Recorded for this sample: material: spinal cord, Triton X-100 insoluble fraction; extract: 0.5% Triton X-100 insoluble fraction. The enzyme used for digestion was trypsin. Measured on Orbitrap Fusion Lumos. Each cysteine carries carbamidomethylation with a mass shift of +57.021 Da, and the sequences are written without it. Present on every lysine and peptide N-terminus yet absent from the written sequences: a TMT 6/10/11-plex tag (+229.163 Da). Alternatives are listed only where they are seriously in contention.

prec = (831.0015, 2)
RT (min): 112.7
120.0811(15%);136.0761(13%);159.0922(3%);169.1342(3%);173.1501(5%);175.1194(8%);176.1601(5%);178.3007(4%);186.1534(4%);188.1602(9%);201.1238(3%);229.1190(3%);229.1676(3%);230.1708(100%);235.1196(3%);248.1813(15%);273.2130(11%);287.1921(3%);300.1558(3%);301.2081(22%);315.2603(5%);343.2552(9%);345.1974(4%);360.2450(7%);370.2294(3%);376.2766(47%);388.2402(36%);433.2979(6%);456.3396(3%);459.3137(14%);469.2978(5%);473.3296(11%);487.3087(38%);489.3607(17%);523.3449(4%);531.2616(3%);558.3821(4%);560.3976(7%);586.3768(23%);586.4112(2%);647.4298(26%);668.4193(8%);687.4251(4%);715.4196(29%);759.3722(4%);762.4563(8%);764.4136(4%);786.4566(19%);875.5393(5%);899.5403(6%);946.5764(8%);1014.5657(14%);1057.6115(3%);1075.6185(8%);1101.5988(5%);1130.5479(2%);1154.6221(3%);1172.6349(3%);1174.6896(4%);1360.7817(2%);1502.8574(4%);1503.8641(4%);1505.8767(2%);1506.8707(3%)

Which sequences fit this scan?
* ASVVEALDSALK (0.99)

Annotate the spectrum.
230.1708 intact tag, 376.2766 y1, 487.3087 b3, 388.2402 b2, 715.4196 b5, 647.4298 y4, 586.3768 b4, 301.2081 b1, 786.4566 b6, 489.3607 y2, 1014.5657 b8, 459.3137 a3, 273.2130 a1, 946.5764 y7, 1075.6185 y8, 762.4563 y5, 360.2450 a2, 560.3976 y3, 899.5403 b7, 1101.5988 b9, 875.5393 y6, 469.2978 b3-H2O, 1174.6896 y9, 558.3821 a4, 687.4251 a5, 1172.6349 b10, 201.1238 internal VE-CO, 370.2294 b2-H2O, 229.1190 internal VE, 1154.6221 b10-H2O, 1057.6115 y8-H2O, 300.1558 internal VEA, 1360.7817 y11

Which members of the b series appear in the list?
b1, b2, b3, b4, b5, b6, b7, b8, b9 and b10.

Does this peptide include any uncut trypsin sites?
No missed cleavages.

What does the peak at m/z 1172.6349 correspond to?
m/z 1172.6349 corresponds to b10, i.e. the first 10 residues (ASVVEALDSA), charge 1+.